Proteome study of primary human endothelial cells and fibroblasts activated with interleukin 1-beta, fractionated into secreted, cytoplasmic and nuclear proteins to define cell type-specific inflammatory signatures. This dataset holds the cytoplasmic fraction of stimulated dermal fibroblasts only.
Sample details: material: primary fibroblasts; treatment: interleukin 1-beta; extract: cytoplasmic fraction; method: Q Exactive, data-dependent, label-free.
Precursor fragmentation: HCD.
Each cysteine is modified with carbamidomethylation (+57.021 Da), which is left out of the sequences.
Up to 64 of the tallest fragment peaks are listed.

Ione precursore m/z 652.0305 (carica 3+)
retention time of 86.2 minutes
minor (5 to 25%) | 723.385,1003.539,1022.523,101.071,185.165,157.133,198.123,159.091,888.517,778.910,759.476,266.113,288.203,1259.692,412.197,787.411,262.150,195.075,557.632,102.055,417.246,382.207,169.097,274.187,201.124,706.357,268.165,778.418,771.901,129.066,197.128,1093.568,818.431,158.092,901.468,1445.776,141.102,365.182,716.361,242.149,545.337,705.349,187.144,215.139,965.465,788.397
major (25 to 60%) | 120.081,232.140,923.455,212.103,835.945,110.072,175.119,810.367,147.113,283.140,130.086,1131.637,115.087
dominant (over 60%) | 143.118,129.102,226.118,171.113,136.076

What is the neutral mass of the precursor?
1953.070 Da, where the mass equals 3 times (m/z − 1.00728).

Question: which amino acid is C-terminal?
Lysine [K].

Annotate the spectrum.
ion	m/z
y1	147.11
y6	759.48
y7	888.52
y8	1003.54
y9	1131.64
y10	1259.69
y11	1445.78
y11²⁺	723.39
y12²⁺	787.41
y13²⁺	835.95
y13³⁺	557.63
b2	171.11
y1-H2O	129.10
y1-NH3	130.09
y12-H2O²⁺	778.42
y12-NH3²⁺	778.91
a2	143.12
internal PQW	412.20
immonium Q	101.07
immonium E	102.06
immonium W	159.09

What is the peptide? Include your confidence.
AVIPQWQKDELRETLK, probability 99%